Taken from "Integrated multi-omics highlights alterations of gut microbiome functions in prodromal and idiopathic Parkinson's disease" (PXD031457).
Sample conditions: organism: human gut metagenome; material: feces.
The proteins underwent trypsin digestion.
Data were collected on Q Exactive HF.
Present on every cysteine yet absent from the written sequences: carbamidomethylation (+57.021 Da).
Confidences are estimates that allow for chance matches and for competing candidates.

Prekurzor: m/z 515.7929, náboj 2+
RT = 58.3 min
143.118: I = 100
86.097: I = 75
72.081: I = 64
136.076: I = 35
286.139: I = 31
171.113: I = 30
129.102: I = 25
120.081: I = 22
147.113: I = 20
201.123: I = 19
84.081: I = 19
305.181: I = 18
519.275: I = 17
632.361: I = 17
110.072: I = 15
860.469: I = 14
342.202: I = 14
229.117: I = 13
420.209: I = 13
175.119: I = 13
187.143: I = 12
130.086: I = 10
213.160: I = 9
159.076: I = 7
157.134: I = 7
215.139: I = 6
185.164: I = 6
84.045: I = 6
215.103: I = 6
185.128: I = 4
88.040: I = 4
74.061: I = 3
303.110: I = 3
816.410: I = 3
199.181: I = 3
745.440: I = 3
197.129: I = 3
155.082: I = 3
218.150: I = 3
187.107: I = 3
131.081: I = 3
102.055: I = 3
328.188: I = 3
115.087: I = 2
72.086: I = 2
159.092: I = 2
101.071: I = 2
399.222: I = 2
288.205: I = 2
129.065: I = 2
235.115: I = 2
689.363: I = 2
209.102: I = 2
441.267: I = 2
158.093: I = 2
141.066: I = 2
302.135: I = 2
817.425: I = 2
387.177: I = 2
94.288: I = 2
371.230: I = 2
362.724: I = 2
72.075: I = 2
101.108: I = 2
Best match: AVDLIVDSAK (secure, 99%)
Chemical formula: C45H79N11O16 | Monoisotopic mass: 1029.5706 Da | Mass error: +0.6 ppm | Matched intensity: 76% | Bonds covered: 8 of 9 | Precursor neutral mass: 1029.571 Da | Stretches of unproven order: A1-V2
Assigned peaks:
143.118 → a2
86.097 → imm(L/I)
72.081 → imm(V)
286.139 → b3
171.113 → b2
129.102 → y1-H2O
147.113 → y1
201.123 → y2-NH3
84.081 → imm(K-NH3)
305.181 → y3
519.275 → y5
632.361 → y6
860.469 → y8
342.202 → internal-DLI
229.117 → internal-DL
420.209 → y4
130.086 → y1-NH3
213.160 → internal-IV
159.076 → internal-SA
185.164 → internal-IV-CO
215.103 → internal-VD
88.040 → imm(D)
745.440 → y7
218.150 → y2
187.107 → internal-VD-CO
131.081 → internal-SA-CO
328.188 → internal-VDL
399.222 → b4
441.267 → internal-VDLI
141.066 → internal-SA-H2O
302.135 → internal-VDS
371.230 → a4
101.108 → imm(K)